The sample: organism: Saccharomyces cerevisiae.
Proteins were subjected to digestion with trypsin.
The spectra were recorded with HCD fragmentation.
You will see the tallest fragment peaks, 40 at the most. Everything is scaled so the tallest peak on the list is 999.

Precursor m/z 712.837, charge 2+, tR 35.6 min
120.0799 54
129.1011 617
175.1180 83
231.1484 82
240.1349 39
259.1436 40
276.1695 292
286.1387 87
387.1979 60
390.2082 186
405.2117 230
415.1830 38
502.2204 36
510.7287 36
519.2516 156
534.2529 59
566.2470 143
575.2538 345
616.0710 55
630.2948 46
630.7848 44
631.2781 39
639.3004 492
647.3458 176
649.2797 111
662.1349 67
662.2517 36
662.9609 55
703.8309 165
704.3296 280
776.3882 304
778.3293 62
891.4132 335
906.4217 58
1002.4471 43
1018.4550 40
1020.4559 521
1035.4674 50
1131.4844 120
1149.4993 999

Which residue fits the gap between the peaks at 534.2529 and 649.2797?
Here the gap is 115.0268, a match for aspartate (D) with its residue mass of 115.0269.

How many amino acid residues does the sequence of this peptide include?
Number of residues: 11.

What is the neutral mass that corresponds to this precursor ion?
1423.659 Da, from (m/z − 1.00728) × 2.

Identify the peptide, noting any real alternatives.
1. FKEEDEKESQR: 99%

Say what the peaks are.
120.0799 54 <F immonium>
129.1011 617 <?>
175.1180 83 <y1>
231.1484 82 <?>
240.1349 39 <?>
259.1436 40 <b2-NH3>
276.1695 292 <b2>
286.1387 87 <?>
387.1979 60 <b3-H2O>
390.2082 186 <y3>
405.2117 230 <b3>
415.1830 38 <?>
502.2204 36 <y4-NH3>
510.7287 36 <y8++>
519.2516 156 <y4>
534.2529 59 <b4>
566.2470 143 <y9-H2O++>
575.2538 345 <y9++>
616.0710 55 <?>
630.2948 46 <y10-H2O++>
630.7848 44 <y10-NH3++>
631.2781 39 <?>
639.3004 492 <y10++>
647.3458 176 <y5>
649.2797 111 <b5>
662.1349 67 <?>
662.2517 36 <?>
662.9609 55 <?>
703.8309 165 <parent-H2O++>
704.3296 280 <parent-H2O++ M+1>
776.3882 304 <y6>
778.3293 62 <b6>
891.4132 335 <y7>
906.4217 58 <b7>
1002.4471 43 <y8-H2O>
1018.4550 40 <?>
1020.4559 521 <y8>
1035.4674 50 <b8>
1131.4844 120 <y9-H2O>
1149.4993 999 <y9>

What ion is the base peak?
The peak at m/z 1149.4993 is the ion y9, which here means the last 9 residues (EEDEKESQR), charge 1+.

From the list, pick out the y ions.
y1, y3, y4, y5, y6, y7, y8, y9 and y10.

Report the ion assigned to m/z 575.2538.
For m/z 575.2538, the assignment is y9++: the last 9 residues (EEDEKESQR), charge 2+.

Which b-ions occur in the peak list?
b2, b3, b4, b5, b6, b7 and b8.